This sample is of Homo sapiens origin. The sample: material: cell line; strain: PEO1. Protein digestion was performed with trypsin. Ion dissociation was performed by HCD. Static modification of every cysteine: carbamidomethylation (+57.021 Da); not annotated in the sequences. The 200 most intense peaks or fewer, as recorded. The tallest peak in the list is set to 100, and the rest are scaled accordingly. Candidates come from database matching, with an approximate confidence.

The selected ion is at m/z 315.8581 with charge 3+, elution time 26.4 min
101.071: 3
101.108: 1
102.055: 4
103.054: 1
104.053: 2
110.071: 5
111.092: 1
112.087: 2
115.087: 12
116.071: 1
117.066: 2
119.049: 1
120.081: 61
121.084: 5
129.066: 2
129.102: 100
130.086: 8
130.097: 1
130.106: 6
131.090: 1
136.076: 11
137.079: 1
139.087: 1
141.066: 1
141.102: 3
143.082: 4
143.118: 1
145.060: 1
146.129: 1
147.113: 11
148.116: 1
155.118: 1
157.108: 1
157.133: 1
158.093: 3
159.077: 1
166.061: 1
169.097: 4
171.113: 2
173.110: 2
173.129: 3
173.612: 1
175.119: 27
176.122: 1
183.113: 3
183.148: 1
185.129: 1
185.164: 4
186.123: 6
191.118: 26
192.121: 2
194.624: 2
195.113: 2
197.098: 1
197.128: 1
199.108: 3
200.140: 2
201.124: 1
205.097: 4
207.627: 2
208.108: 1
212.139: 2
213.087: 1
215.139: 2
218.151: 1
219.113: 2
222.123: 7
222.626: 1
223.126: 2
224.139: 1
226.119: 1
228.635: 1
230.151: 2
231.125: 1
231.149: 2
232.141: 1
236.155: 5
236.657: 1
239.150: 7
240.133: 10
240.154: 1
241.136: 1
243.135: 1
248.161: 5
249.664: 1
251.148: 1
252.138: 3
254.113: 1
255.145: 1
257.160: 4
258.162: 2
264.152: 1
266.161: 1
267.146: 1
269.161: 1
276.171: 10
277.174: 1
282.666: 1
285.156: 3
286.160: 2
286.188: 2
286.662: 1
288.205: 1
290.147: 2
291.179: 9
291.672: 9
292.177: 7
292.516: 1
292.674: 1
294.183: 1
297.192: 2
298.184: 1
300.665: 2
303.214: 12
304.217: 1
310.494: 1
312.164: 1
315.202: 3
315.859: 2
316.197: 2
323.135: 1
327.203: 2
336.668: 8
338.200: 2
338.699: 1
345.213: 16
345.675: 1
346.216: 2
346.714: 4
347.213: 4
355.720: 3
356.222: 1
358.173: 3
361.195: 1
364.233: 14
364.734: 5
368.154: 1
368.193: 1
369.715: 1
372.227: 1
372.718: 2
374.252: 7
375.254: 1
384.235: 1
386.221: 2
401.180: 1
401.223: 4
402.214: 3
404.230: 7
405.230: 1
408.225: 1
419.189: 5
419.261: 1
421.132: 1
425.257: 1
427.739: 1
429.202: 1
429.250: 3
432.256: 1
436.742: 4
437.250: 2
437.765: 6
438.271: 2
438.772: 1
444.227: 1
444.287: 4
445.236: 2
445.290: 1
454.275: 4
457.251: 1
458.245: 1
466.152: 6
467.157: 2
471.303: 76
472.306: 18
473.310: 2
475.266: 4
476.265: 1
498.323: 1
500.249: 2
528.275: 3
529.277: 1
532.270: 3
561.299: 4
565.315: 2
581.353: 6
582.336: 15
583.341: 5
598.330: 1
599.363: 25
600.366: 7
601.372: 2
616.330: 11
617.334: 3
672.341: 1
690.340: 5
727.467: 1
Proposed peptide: AFKQPAKR (confidence 99%)
Mods: none
Theoretical neutral mass: 944.5556 Da
Error: -3.3 ppm
Cleavages seen: 7 of 7
Species: Homo sapiens
Measured neutral mass: 944.552 Da
Peak labels: 471.30 y4+; 120.08 F immonium; 175.12 y1+; 191.12 a2+; 599.36 y5+; 472.31 y4+ isotope; 582.34 y5-NH3+; 364.23 y6++; 303.21 y2+; 276.17 int(FK); 291.67 y5-NH3++; 374.25 y3+; 404.23 int(FKQ); 600.37 y5+ isotope; 292.18 y7+++; 437.77 y7++; 364.73 y6++ isotope; 121.08 F immonium isotope; 236.16 y4++; 583.34 y5-NH3+ isotope; 454.28 y4-NH3+; 475.27 b4+; 257.16 int(KQ); 169.10 int(PA); 355.72 y6-NH3++; 101.07 Q immonium; 429.25 y7-NH3++; 158.09 y1-NH3+; 141.10 int(PA-CO); 315.86 parent+++; 438.27 y7++ isotope; 112.09 R-NH3 immonium; 192.12 a2+ isotope; 286.19 y2-NH3+; 219.11 b2+; 200.14 int(AK); 316.20 parent+++ isotope; 297.19 int(PAK); 473.31 y4+ 2nd isotope; 601.37 y5+ 2nd isotope; 375.25 y3+ isotope; 438.77 y7++ 2nd isotope; 304.22 y2+ isotope; 101.11 K immonium; 176.12 y1+ isotope; 405.23 int(FKQ) isotope; 457.25 b4-H2O+; 277.17 int(FK) isotope; 236.66 y4++ isotope; 157.11 y1-H2O+; 356.22 y6-NH3++ isotope; 226.12 int(QP)